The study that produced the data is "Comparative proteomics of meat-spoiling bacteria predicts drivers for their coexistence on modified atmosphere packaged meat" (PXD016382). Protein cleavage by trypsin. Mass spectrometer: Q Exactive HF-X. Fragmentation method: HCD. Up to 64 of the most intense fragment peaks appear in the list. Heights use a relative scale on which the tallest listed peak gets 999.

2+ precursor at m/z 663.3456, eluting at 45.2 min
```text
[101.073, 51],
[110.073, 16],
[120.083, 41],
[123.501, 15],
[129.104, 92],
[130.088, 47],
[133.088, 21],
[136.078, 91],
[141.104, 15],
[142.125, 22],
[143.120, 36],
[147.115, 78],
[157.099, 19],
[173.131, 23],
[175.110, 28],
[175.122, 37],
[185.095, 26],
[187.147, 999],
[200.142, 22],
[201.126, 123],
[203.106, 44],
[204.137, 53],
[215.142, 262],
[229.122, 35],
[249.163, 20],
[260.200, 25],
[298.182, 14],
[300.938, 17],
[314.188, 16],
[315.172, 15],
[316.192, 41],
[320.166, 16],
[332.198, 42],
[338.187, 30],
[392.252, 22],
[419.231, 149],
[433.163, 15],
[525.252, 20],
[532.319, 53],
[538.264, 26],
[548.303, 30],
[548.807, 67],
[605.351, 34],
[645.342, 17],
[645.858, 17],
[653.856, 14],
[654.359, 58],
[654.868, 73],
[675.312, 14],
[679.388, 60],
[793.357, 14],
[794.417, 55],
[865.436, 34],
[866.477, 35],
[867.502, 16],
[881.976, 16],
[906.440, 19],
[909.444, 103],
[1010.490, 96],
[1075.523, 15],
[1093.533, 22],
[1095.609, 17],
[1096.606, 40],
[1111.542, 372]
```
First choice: TITTDDFLSQGK [high, 99%]
Mods: none
Molecular formula: C57H92N14O22
Mass error: +19.3 ppm
Explained intensity: 74%
Backbone bonds with an ion: 10 of 11
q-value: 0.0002
Protein: Dihydroorotase (pyrC, A0A1D2LDK1)
Precursor neutral mass: 1324.677 Da
Residues the ladder does not order: T1-I2
Fragment matches:
a2 187.147
y10 1111.542
b2 215.142
y4 419.231
int. LS 201.126
y8 909.444
y9 1010.490
y1-H2O 129.104
y1 147.115
y6 679.388
y7 794.417
y5 532.319
y2 204.137
Q immonium 101.073
y1-NH3 130.088
int. TT 203.106
y3 332.198
F immonium 120.083
b3 316.192
int. TT-CO 175.110
int. TT-H2O 185.095
int. LS-CO 173.131
y10-H2O 1093.533
y3-H2O 314.188
int. TTDD 433.163
y3-NH3 315.172
b3-H2O 298.182